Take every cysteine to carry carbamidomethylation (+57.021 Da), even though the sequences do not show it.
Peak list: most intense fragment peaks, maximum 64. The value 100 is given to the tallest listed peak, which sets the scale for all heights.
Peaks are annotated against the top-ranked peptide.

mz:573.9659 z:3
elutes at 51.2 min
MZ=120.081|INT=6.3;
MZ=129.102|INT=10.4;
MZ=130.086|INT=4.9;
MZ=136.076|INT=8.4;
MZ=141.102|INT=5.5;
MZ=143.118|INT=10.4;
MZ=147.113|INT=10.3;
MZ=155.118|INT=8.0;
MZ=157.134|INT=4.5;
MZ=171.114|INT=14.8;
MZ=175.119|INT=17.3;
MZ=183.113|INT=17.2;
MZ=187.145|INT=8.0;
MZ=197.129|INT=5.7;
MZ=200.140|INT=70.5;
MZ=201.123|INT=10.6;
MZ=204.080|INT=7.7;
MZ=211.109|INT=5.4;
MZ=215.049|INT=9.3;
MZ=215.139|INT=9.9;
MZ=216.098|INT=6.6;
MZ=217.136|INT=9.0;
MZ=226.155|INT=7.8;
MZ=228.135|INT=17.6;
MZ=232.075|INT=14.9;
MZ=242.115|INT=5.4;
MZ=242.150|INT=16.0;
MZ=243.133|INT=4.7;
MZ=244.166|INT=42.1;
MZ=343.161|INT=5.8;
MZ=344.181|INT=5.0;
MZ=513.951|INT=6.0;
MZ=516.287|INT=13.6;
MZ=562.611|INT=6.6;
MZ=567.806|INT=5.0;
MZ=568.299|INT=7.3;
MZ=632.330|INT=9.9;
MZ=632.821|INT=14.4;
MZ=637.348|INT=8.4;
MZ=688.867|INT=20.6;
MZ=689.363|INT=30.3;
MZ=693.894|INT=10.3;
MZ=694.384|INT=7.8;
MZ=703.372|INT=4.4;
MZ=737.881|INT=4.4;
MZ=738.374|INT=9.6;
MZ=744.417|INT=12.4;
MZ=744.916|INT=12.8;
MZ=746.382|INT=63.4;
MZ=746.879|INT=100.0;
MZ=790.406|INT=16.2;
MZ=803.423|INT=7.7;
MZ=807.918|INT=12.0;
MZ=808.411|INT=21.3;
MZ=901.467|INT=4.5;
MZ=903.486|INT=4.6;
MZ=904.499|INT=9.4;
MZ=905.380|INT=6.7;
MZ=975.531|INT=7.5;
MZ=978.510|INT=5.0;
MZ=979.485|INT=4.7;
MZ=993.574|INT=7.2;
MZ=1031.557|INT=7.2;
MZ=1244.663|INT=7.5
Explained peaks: 175.119 [y1]; 979.485 [y8]; 568.299 [y9^2+]; 632.821 [y10^2+]; 689.363 [y11^2+]; 746.879 [y12^2+]; 803.423 [y13^2+]; 228.135 [b2]; 343.161 [b3]; 211.109 [b2-NH3]; 200.140 [a2]; 136.076 [imm. Y]
Candidate: NLDIERPTYTNLN[Deamidated]R (30%); or NLDIERPTYTN[Deamidated]LNR (30%); or NLDIERPTYTNLNR at M+1 (20%); or another sequence or form (20%)

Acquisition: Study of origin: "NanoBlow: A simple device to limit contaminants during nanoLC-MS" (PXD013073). Species: Mus musculus. Conditions of this sample: material: brain tryptic digest; dose: 100 ng peptide injected. Proteins were digested with trypsin. Fragment spectra were generated by HCD and measured on Q Exactive.